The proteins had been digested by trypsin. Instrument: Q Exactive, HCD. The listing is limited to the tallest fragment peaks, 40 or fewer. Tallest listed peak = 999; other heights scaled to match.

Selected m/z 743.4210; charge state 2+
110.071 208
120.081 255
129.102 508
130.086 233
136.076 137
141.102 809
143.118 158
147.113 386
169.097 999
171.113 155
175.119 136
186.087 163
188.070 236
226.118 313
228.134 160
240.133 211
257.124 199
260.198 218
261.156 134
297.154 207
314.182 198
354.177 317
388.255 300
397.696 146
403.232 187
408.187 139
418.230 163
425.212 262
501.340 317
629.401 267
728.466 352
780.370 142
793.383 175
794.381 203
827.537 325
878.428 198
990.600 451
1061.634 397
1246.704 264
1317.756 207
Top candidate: APAGQAYVVQLGALK 90%
PTMs: none; Calculated mass: 1484.8351 Da; Intensity explained: 78%; Cleavages seen: 12 of 14; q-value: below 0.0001; Neutral mass: 1484.827 Da; Order taken from the database: A1-P2, G12-A13
Fragment matches:
110.071 208 unassigned
120.081 255 unassigned
129.102 508 y(1)-18
130.086 233 y(1)-17
136.076 137 imm Y
141.102 809 a(2)
143.118 158 int. LG-28
147.113 386 y(1)
169.097 999 b(2)
171.113 155 int. LG
175.119 136 unassigned
186.087 163 int. GQ
188.070 236 unassigned
226.118 313 int. PAG
228.134 160 int. VQ
240.133 211 b(3)
257.124 199 int. AGQ
260.198 218 y(2)
261.156 134 unassigned
297.154 207 b(4)
314.182 198 unassigned
354.177 317 int. PAGQ
388.255 300 y(4)
397.696 146 unassigned
403.232 187 unassigned
408.187 139 b(5)-17
418.230 163 unassigned
425.212 262 b(5)
501.340 317 y(5)
629.401 267 y(6)
728.466 352 y(7)
780.370 142 unassigned
793.383 175 unassigned
794.381 203 unassigned
827.537 325 y(8)
878.428 198 unassigned
990.600 451 y(9)
1061.634 397 y(10)
1246.704 264 y(12)
1317.756 207 y(13)